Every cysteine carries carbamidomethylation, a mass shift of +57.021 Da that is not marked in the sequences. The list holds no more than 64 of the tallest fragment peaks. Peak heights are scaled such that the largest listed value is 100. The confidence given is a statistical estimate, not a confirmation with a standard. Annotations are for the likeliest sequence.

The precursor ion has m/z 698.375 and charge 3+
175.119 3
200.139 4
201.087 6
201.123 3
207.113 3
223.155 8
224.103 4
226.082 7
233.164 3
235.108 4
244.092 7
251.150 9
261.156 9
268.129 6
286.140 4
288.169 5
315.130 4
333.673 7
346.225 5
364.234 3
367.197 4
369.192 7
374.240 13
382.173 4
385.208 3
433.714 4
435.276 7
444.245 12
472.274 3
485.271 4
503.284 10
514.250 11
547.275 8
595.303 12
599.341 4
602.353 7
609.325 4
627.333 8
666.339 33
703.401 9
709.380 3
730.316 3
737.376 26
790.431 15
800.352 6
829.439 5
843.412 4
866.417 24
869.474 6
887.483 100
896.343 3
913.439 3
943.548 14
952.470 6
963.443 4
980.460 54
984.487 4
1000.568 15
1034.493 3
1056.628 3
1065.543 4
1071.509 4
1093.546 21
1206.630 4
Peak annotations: 261.156 [y3] | 374.240 [y4] | 503.284 [y5] | 602.353 [y6] | 703.401 [y7] | 790.431 [y8] | 887.483 [y9] | 444.245 [y9^2] | 1000.568 [y10] | 251.150 [b2] | 364.234 [b3] | 435.276 [b4] | 595.303 [b5] | 666.339 [b6] | 333.673 [b6^2] | 737.376 [b7] | 369.192 [b7^2] | 866.417 [b8] | 433.714 [b8^2] | 980.460 [b9] | 1093.546 [b10] | 547.275 [b10^2] | 1206.630 [b11] | 485.271 [y5-18] | 869.474 [y9-18] | 346.225 [b3-18] | 963.443 [b9-17] | 223.155 [a2] | 709.380 [a7] | 952.470 [a9] | 201.087 [internal AE] | 201.123 [internal TV] | 226.082 [internal EN-18] | 244.092 [internal EN] | 268.129 [internal PST-18] | 286.140 [internal PST] | 315.130 [internal AEN] | 385.208 [internal PSTV] | 514.250 [internal PSTVE] | 627.333 [internal PSTVEL]
ID: HILACAAENIIPSTVELGGK
Estimated probability: 0.99
Modified residues: only the fixed ones
Elemental formula: C91H153N25O29S
Backbone bonds with an ion: 16 of 19
Residues whose order the peaks leave open: H1-I2, G18-K20

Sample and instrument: Proteolysis: trypsin. MS2 spectra: HCD, acquired on Q Exactive HF.